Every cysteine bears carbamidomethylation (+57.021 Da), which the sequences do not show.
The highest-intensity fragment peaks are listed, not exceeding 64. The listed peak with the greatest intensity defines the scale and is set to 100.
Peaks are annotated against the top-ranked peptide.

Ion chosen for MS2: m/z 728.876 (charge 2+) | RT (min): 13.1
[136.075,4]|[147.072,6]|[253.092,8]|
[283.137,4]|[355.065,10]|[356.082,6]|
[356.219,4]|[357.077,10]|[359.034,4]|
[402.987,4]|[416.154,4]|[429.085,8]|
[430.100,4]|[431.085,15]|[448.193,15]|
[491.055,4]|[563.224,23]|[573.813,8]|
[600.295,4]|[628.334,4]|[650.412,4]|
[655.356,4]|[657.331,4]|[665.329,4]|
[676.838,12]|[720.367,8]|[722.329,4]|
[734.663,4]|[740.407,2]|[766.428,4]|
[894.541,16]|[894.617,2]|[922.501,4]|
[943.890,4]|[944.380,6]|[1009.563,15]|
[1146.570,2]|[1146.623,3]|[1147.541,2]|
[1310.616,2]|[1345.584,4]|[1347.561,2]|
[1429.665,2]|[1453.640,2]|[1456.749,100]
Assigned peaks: y5 650.412, y7 +PF 894.541, y8 +D 1009.563, y9 +H 1146.623, y9++ 573.813, y10++ +Y 655.356, b3 +FYH 448.193, b4 +D 563.224, precursor-NH3++ 720.367, precursor 1456.749, Imm-Y 136.075
Peptide: FYHDPFHPLRK
Chance of being right: 99%
Other possibilities: nothing close
Molecular formula: C71H97N19O15; Matched intensity: 54%; Backbone bonds with an ion: 5 of 10; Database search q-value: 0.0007; Measured neutral mass: 1455.737 Da; Residues whose order the peaks leave open: P5-F6, H7-K11

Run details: Sample details: organism: Schwanniomyces etchellsii; strain: CECT 11406; material: yeast cells. Cleavage enzyme: trypsin. Source instrument: TripleTOF 6600+.